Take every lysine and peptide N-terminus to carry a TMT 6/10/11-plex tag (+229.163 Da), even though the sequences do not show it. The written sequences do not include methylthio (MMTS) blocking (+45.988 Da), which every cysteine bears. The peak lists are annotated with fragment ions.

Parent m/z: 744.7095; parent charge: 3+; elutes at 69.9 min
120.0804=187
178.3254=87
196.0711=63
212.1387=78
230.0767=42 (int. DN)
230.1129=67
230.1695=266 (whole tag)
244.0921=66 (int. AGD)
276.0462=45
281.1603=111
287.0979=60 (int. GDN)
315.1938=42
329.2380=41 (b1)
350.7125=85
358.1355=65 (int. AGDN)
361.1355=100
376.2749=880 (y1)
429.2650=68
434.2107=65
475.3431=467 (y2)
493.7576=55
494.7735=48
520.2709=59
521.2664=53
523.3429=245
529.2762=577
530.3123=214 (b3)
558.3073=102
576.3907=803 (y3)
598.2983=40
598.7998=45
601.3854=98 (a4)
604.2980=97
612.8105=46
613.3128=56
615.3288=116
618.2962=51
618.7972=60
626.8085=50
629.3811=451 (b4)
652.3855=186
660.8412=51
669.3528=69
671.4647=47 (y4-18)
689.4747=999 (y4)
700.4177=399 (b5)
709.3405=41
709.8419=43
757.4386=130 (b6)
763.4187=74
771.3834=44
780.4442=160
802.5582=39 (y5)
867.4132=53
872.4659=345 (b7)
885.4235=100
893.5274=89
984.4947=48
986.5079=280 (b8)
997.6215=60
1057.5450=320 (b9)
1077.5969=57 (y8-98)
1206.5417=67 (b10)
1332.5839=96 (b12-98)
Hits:
  VSNVAGDNACS[+79.9663]GILTVK (99%)
Modifications: phosphorylation on S11 | Matched intensity: 63% | Backbone bonds with an ion: 14 of 16 | From protein: Titin (Ttn, A2ASS6) | Location: 6199-6215 | Protein's organism: Mus musculus | Precursor neutral mass: 2231.107 Da | Residues whose order the peaks leave open: S2-N3, S11-G12

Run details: Taxon: Mus musculus. The sample: strain: C57BL/6J; material: quadriceps muscle; extract: TiO2 phosphopeptide enrichment (acetyl-lysine flow-through); sex: female; mixed groups: young, aged, aged + Corylin, pooled reference. Digestion protease: trypsin. What were the spectra measured on? Orbitrap Fusion Lumos.